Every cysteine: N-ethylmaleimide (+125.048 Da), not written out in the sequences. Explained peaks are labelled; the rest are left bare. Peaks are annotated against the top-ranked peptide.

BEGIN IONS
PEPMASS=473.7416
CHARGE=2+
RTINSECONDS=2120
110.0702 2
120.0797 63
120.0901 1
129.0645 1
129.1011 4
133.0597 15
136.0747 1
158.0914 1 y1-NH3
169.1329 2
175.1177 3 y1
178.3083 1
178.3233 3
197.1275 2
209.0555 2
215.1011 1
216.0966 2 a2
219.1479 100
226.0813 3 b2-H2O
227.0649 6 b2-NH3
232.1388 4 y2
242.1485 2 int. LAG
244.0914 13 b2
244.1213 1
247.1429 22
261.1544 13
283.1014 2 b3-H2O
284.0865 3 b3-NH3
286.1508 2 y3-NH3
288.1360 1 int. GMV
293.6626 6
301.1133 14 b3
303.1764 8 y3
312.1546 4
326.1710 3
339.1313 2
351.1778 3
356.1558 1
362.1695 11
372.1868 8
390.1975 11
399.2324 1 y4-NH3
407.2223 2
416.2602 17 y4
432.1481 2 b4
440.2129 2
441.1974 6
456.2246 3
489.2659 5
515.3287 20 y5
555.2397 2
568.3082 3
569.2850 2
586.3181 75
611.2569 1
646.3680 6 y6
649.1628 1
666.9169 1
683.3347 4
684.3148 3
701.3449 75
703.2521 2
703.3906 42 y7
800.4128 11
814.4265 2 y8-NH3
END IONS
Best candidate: DQGMVLAGR
Probability correct: 0.99
Mods: none | Formula: C38H67N13O13S | Share of listed intensity explained: 24% | Neutral mass: 945.469 Da | Order not shown by the fragments: D1-Q2

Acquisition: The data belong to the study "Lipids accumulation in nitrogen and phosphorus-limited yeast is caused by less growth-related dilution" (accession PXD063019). Species in the dataset: Yarrowia lipolytica and Rhodotorula toruloides. Experimental condition: strain: IFO0880; material: cells; method: label-free data-dependent acquisition, Orbitrap Fusion Lumos. Digestion was done with trypsin. Fragmentation technique: HCD.